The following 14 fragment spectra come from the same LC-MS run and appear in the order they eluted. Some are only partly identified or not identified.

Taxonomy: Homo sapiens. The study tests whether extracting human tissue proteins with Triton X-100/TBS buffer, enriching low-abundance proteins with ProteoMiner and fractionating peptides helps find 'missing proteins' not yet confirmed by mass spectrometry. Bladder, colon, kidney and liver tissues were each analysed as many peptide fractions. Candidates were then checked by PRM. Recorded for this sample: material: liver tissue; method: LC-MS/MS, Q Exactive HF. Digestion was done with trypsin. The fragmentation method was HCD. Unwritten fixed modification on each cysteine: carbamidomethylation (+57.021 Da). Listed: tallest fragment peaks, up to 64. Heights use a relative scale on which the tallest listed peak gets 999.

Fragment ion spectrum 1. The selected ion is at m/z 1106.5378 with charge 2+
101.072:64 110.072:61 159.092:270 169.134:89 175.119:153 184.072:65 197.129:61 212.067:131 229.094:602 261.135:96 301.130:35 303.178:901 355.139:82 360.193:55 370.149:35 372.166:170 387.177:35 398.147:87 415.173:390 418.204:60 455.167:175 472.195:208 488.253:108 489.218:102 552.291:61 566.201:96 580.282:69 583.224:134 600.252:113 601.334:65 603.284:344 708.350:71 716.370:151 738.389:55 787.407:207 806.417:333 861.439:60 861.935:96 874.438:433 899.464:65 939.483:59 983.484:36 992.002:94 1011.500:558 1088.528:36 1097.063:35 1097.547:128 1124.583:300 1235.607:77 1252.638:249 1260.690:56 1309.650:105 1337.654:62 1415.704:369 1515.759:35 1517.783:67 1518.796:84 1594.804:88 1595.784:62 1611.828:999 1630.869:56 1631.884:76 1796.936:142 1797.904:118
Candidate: NNWGQPVYQLHSAIGQDQR at M+1
Confidence in the match: fairly high
Assigned peaks:
101.072	imm Q
110.072	imm H
159.092	imm W
169.134	int. PV-CO
175.119	y1
197.129	int. PV
212.067	b2-NH3
229.094	b2
301.130	int. NW
303.178	y2
360.193	int. PVY
372.166	int. WGQ
387.177	a3
398.147	b3-NH3
415.173	b3
418.204	y3
455.167	b4-NH3
472.195	b4
488.253	int. QPVY
583.224	b5-NH3
600.252	b5
601.334	int. PVYQL
603.284	y5
708.350	y12^2
716.370	y6
787.407	y7
806.417	y14^2
861.439	y15-H2O^2
861.935	y15-NH3^2
874.438	y8
983.484	y17-NH3^2
992.002	y17^2
1011.500	y9
1124.583	y10
1235.607	y11-NH3
1252.638	y11
1415.704	y12
1594.804	y14-NH3
1611.828	y14

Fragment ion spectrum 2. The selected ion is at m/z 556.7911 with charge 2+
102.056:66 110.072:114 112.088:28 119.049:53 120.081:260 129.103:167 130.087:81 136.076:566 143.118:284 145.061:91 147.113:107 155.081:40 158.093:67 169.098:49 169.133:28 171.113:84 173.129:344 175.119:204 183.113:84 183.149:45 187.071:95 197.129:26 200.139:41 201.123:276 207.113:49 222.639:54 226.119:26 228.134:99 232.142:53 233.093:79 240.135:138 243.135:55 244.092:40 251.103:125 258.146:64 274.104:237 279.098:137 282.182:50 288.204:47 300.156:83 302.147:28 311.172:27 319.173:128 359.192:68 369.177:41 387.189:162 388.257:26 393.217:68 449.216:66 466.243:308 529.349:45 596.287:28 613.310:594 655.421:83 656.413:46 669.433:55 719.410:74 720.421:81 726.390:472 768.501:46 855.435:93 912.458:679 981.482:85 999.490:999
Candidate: ISGQ[+0.9840]LFFSGR
Confidence in the match: high
Assigned peaks:
112.088	imm R-NH3
120.081	imm F
145.061	int. SG
158.093	y1-NH3
173.129	a2
175.119	y1
183.113	b2-H2O
187.071	int. GQ[+0.9840]
201.123	b2
232.142	y2
240.135	b3-H2O
243.135	int. Q[+0.9840]L
258.146	b3
274.104	int. SGQ[+0.9840]
300.156	int. GQ[+0.9840]L
302.147	y3-NH3
319.173	y3
359.192	a4
369.177	b4-H2O
387.189	b4
449.216	y4-NH3
466.243	y4
596.287	y5-NH3
613.310	y5
726.390	y6
855.435	y7
912.458	y8
981.482	y9-H2O
999.490	y9

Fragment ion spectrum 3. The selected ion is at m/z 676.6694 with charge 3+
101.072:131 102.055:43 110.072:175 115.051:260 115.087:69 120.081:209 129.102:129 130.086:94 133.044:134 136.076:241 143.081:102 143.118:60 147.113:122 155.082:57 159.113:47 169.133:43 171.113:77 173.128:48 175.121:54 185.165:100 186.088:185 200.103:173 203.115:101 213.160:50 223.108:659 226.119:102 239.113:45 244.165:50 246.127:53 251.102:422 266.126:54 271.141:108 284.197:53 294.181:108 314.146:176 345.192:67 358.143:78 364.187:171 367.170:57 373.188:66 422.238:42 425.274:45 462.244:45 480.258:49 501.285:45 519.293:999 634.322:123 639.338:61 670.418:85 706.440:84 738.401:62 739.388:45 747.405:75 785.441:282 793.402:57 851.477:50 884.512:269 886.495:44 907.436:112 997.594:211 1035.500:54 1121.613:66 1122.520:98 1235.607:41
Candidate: [+43.0058]-AAQIGAHTLSGACLDPGAFK
Confidence in the match: high
Assigned peaks:
101.072	imm Q
110.072	imm H
115.051	b1
120.081	imm F
129.102	y1-H2O
130.086	y1-NH3
133.044	imm C(cam)
147.113	y1
186.088	b2
226.119	int. PGA
266.126	int. GAH
294.181	y2
314.146	b3
367.170	int. GAHT
373.188	int. PGAF
422.238	y4
519.293	y5
634.322	y6
747.405	y7
793.402	b8
907.436	y8
1035.500	y10
1122.520	y11
1235.607	y12

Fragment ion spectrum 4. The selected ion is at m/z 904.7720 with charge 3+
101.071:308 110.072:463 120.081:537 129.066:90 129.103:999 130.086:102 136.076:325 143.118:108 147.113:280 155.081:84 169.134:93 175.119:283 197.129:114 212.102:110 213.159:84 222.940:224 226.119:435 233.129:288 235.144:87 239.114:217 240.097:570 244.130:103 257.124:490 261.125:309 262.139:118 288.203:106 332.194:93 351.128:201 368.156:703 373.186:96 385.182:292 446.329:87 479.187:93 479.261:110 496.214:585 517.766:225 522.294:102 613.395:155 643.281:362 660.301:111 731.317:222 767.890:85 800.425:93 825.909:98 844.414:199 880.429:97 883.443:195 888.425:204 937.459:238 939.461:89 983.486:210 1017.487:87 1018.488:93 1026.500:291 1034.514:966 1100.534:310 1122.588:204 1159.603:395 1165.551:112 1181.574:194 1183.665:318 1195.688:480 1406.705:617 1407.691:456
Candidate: QQQQFSSLDDKPQFPGASAEFIDK at M+1
Confidence in the match: fairly high
Assigned peaks:
101.071	a1
120.081	imm F
129.066	int. GA
129.103	y1-H2O
130.086	y1-NH3
147.113	y1
155.081	int. PG
226.119	int. PQ
239.114	b2-H2O
240.097	b2-NH3
244.130	y2-H2O
257.124	b2
262.139	y2
368.156	b3-NH3
373.186	int. PQF
385.182	b3
496.214	b4-NH3
517.766	y10^2
522.294	y4
643.281	b5-NH3
660.301	b5
767.890	y14^2
880.429	y8
937.459	y9
939.461	y17^2
1017.487	y10-NH3
1018.488	y10-NH3+i
1026.500	y19^2
1034.514	y10
1181.574	y11
1406.705	y13

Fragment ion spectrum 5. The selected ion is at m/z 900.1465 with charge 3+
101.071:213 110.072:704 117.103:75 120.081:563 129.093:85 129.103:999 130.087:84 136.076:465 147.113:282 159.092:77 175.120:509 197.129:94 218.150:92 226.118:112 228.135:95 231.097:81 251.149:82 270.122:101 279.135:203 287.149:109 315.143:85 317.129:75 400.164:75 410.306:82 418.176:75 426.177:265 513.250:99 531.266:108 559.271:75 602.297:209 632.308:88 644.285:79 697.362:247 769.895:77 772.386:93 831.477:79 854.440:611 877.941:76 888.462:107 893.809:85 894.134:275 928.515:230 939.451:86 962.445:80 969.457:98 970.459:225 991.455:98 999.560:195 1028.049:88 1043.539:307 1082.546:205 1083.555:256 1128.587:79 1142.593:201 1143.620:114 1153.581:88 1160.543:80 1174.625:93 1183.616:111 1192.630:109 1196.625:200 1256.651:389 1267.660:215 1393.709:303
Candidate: QWQLSHAQVLLHNVDNQAVLLDR at M+1
Confidence in the match: fairly high
Assigned peaks:
101.071	a1
110.072	imm H
159.092	imm W
175.120	y1
287.149	a2
315.143	b2
426.177	b3-NH3
697.362	y12^2
769.895	b13-NH3^2
893.809	precursor-H2O^3
894.134	precursor-NH3^3
928.515	y8
962.445	b8-NH3
1028.049	y18^2
1043.539	y9
1082.546	b19-H2O^2
1183.616	y21-NH3^2
1256.651	y11
1393.709	y12

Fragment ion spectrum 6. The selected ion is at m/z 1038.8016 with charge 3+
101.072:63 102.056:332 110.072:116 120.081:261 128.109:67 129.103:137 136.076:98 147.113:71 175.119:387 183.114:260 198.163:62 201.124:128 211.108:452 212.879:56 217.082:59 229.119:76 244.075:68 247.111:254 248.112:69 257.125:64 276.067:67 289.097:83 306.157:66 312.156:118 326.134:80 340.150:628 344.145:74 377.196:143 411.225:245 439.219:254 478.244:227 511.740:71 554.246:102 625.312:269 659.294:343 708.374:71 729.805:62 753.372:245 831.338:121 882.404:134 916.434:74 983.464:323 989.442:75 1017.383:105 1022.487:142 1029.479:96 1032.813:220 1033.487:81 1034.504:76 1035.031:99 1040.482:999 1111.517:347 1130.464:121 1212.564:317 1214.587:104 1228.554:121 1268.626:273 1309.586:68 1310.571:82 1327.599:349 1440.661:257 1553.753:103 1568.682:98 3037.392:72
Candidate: EQ[+0.9840]VEVDAQQCMLEILDTAGTEQFTAMR
Confidence in the match: medium
Assigned peaks:
101.072	imm Q
102.056	a1
120.081	imm F
175.119	y1
201.124	int. Q[+0.9840]V-CO
217.082	int. DT
229.119	int. Q[+0.9840]V
257.125	int. QQ
289.097	int. QC
306.157	y2
326.134	int. EVD-H2O
340.150	b3-H2O
344.145	int. EVD
377.196	y3
478.244	y4
511.740	y9-H2O^2
625.312	y5
753.372	y6
882.404	y7
983.464	y8
1022.487	y9-H2O
1032.813	precursor-H2O^3
1040.482	y9
1111.517	y10
1212.564	y11
1309.586	y12-H2O
1310.571	y12-NH3
1327.599	y12
1440.661	y13
1553.753	y14

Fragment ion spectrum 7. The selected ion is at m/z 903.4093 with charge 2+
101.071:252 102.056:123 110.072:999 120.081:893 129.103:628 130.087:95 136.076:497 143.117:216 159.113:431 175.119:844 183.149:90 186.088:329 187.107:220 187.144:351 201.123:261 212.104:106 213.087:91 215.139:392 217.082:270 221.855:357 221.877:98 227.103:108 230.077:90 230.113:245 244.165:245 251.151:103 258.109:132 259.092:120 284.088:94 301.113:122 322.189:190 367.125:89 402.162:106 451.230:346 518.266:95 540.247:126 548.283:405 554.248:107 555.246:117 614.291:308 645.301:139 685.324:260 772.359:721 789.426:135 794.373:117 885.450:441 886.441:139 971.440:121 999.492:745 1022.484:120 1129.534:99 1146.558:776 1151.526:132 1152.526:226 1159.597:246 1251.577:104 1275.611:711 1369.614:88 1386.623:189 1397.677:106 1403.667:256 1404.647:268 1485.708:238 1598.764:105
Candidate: ANDTQEFNLSAYFER at M+1
Confidence in the match: fairly high
Assigned peaks:
101.071	imm Q
102.056	imm E
120.081	imm F
136.076	imm Y
175.119	y1
186.088	b2
201.123	int. LS
212.104	int. TQ-H2O
217.082	int. DT
230.077	int. ND
230.113	int. TQ
258.109	int. QE
284.088	b3-NH3
301.113	b3
402.162	b4
451.230	y3
614.291	y4
685.324	y5
772.359	y6
885.450	y7
999.492	y8
1129.534	y9-NH3
1146.558	y9
1275.611	y10
1386.623	y11-NH3
1403.667	y11

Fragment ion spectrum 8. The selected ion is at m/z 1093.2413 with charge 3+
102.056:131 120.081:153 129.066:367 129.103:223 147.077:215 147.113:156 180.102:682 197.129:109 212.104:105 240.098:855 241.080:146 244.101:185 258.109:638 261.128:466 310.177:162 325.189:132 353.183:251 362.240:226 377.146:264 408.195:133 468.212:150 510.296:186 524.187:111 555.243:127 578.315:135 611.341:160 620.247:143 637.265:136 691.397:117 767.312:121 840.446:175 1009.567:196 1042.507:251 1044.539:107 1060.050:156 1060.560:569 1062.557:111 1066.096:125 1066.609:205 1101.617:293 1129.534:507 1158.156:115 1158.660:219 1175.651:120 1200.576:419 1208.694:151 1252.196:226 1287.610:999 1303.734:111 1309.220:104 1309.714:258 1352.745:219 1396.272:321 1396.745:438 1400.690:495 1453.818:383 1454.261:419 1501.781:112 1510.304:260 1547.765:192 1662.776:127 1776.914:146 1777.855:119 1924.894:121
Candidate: EQLDSSNSTIAILQTEKDKLELEITDSKK at M+1
Confidence in the match: medium
Other possibilities: EQLDSSN[+0.9840]STIAILQTEKDKLELEITDSKK - very low
Assigned peaks under the best match:
102.056	a1
129.103	y1-H2O
147.113	y1
240.098	b2-H2O
241.080	b2-NH3
258.109	b2
353.183	b3-H2O
362.240	y3
468.212	b4-H2O
555.243	b5-H2O
578.315	y5
691.397	y6
1009.567	y17^2
1062.557	y9
1066.096	y18^2
1101.617	y19^2
1158.156	y20^2
1158.660	y20^2+i
1175.651	y10
1208.694	y21^2
1252.196	y22^2
1303.734	y11
1309.220	y23^2
1309.714	y23^2+i
1352.745	y24^2
1510.304	y27^2
Looks chimeric with: LM[+15.9949]FNDFLSASSDTQTSLYK/2 at m/z 1092.52, with b2 261.128, y2 310.177, b3 408.195, y4 510.296, y5 611.341, b5 637.265, y7 840.446, y9 1042.507, y10 1129.534, y11 1200.576, y12 1287.610, y13 1400.690, y14 1547.765

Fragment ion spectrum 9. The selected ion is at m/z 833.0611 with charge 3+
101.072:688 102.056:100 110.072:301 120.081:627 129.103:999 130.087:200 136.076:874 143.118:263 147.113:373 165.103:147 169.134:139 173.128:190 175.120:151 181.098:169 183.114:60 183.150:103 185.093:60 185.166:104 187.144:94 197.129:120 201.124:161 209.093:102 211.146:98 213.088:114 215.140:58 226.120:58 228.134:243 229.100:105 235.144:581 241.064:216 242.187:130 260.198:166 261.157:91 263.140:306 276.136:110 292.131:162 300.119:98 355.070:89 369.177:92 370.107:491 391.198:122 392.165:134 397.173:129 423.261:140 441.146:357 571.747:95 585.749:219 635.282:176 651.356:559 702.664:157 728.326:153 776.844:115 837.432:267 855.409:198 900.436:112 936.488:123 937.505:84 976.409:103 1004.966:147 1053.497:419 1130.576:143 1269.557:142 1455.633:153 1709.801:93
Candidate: VYQPPDSPGYFDGHVWPMYLK at M+1
Confidence in the match: fairly high
Assigned peaks:
101.072	imm Q
110.072	imm H
120.081	imm F
129.103	y1-H2O
130.087	y1-NH3
136.076	imm Y
147.113	y1
185.093	int. SP
213.088	int. PD
226.120	int. QP
229.100	int. PM
235.144	a2
242.187	y2-H2O
260.198	y2
263.140	b2
292.131	int. YQ
300.119	int. PDS
391.198	b3
392.165	int. PMY
397.173	int. PPDS
423.261	y3
651.356	y5
702.664	y18^3
837.432	y6
855.409	y14^2
936.488	y7
1004.966	y17^2
1053.497	y18^2
1130.576	y9
1709.801	y14

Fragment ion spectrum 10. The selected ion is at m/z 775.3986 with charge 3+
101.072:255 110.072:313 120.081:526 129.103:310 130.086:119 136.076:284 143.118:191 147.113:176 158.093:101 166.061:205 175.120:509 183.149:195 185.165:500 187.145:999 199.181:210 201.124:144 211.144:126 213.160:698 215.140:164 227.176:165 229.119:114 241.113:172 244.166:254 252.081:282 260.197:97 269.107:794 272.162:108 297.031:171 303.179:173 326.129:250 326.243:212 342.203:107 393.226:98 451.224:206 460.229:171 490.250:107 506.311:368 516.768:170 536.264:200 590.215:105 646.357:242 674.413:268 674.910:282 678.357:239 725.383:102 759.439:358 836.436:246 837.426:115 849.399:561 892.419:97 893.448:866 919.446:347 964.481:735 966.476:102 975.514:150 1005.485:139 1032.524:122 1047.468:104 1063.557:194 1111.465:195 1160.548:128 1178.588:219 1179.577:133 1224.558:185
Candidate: [+42.0106]-M[+15.9949]HPLPGTQLLDVAGGTGDIAFR
Confidence in the match: fairly high
Assigned peaks:
101.072	imm Q
110.072	imm H
120.081	imm F
158.093	y1-NH3
175.120	y1
342.203	int. LLD
393.226	y3
506.311	y4
678.357	y6
836.436	y8
837.426	y17-NH3^2
893.448	y9
964.481	y10
966.476	b19^2
1063.557	y11
1178.588	y12
Looks chimeric with: VIILM[+15.9949]DPFDDDLK/2 at m/z 775.40, with y1 147.113, b2 213.160, y2 260.197, b3 326.243, y4 490.250, y7 849.399, y9 1111.465

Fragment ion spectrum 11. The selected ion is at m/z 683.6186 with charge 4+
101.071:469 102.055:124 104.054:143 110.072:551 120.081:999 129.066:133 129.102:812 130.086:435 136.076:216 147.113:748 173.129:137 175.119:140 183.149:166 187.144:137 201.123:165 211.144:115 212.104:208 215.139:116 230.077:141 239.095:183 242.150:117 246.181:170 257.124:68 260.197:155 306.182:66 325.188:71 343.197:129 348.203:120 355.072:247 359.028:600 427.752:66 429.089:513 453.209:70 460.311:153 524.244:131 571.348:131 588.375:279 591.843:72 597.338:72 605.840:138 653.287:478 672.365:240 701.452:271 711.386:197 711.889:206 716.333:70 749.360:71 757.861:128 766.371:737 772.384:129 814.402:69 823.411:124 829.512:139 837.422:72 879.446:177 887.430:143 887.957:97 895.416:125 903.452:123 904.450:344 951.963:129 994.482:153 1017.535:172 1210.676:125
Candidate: LDSHAELLDATQHTLQQQIQTLVK at M+1
Confidence in the match: fairly high
Assigned peaks:
101.071	imm Q
102.055	imm E
110.072	imm H
129.102	y1-H2O
130.086	y1-NH3
147.113	y1
201.123	a2
246.181	y2
325.188	int. TLQ-H2O
343.197	int. TLQ
453.209	b4
460.311	y4
524.244	b5
571.348	y5-NH3
588.375	y5
653.287	b6
701.452	y6
757.861	b14-H2O^2
766.371	b7
814.402	b15-H2O^2
823.411	b15^2
829.512	y7
879.446	b8
887.430	b16^2
994.482	b9

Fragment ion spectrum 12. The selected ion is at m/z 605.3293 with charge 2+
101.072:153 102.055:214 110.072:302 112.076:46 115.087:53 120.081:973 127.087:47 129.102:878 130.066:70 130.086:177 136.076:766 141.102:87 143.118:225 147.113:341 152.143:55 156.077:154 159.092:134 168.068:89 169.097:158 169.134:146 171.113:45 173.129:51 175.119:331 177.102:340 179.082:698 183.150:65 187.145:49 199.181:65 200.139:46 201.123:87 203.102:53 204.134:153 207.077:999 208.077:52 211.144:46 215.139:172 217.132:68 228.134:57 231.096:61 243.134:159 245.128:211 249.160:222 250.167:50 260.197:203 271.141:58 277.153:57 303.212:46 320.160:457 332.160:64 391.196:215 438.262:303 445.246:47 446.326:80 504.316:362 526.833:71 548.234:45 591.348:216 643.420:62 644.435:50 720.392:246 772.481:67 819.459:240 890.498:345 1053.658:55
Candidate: [+43.0058]-YLAVESPFLK
Confidence in the match: high
Assigned peaks:
102.055	imm E
120.081	imm F
129.102	y1-H2O
130.086	y1-NH3
136.076	imm Y
143.118	int. AV-CO
147.113	y1
171.113	int. AV
179.082	a1
207.077	b1
217.132	int. PF-CO
245.128	int. PF
260.197	y2
320.160	b2
332.160	int. SPF
391.196	b3
445.246	int. SPFL
504.316	y4
591.348	y5
720.392	y6
819.459	y7
890.498	y8

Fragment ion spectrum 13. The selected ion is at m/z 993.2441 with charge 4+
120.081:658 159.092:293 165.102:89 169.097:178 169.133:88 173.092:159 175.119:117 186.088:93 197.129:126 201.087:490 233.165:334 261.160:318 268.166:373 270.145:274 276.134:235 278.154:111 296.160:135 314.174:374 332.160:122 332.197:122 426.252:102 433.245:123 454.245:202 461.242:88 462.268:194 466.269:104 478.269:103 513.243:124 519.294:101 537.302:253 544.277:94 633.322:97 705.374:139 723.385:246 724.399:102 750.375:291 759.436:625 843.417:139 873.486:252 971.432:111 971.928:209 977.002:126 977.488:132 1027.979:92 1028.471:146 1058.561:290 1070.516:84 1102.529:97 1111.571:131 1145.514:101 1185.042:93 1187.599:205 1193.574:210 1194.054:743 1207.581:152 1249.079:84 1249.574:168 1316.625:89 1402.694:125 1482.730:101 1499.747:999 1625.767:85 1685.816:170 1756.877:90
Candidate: LFATEATSDWLNANNVPATPVAWPSQEGQNPSLSSIR at M+1
Confidence in the match: fairly high
Assigned peaks:
120.081	imm F
159.092	imm W
169.097	int. PA
169.133	int. VP-CO
173.092	int. AT
175.119	y1
186.088	int. NA
197.129	int. VP
201.087	int. EA
233.165	a2
261.160	b2
268.166	int. VPA
270.145	int. PAT
332.197	b3
433.245	b4
454.245	int. PVAW
462.268	y4
466.269	int. PATPV
537.302	int. PATPVA
544.277	b5-H2O
633.322	b6
750.375	y14^2
759.436	y7
843.417	y15^2
873.486	y8
977.002	y18^2
1058.561	y10
1111.571	y21^2
1187.599	y11
1402.694	y13
1482.730	y14-NH3
1499.747	y14
1685.816	y15
1756.877	y16

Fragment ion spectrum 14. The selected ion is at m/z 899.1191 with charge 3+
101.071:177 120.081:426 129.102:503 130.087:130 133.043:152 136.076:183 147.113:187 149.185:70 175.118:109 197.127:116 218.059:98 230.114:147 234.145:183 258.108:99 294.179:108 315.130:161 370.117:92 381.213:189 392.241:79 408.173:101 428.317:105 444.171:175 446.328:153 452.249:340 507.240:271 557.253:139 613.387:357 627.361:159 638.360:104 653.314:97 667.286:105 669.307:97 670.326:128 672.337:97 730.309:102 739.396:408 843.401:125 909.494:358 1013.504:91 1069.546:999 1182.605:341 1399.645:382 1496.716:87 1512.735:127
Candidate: ADQELLLYSHDNIICGITSVAFSK at M+1
Confidence in the match: fairly high
Assigned peaks:
101.071	imm Q
120.081	imm F
129.102	y1-H2O
130.087	y1-NH3
133.043	imm C(cam)
136.076	imm Y
147.113	y1
218.059	int. CG
230.114	int. QE-CO
234.145	y2
258.108	int. QE
315.130	b3
381.213	y3
444.171	b4
452.249	y4
557.253	b5
638.360	y6
653.314	b6-NH3
739.396	y7
909.494	y9
1069.546	y10
1182.605	y11
1399.645	b12
1512.735	b13